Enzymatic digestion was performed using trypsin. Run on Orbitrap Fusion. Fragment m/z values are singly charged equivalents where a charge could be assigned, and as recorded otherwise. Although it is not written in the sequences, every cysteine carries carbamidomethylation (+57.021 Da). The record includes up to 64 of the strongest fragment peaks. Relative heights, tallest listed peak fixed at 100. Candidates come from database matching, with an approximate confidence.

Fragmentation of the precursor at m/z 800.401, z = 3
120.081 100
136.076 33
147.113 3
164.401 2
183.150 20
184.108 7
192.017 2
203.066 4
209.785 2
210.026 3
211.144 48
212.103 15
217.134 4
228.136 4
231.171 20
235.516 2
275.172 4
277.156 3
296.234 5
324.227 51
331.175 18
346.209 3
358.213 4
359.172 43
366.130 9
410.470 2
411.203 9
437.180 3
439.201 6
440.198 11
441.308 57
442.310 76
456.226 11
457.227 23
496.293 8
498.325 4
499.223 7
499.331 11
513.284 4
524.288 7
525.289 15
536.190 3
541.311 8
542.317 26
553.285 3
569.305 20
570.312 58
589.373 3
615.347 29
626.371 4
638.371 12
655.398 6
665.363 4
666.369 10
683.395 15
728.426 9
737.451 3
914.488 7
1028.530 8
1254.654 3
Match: SDYLETCYLLLNGELPTAAQK, probable
Formula: C106H167N25O36S
Matched intensity: 12%
Bond coverage: 9 of 20
Neutral mass: 2398.181 Da
Residues the ladder does not order: S1-D2, L4-L11, G13-E14, P16-A18
Ions assigned: 136.076: imm Y, 615.347: y_6, 366.130: b_3, 728.426: y_7, 1028.530: y_10, 914.488: y_9, 203.066: b_2, 275.172: y_2, 346.209: y_3, 147.113: y_1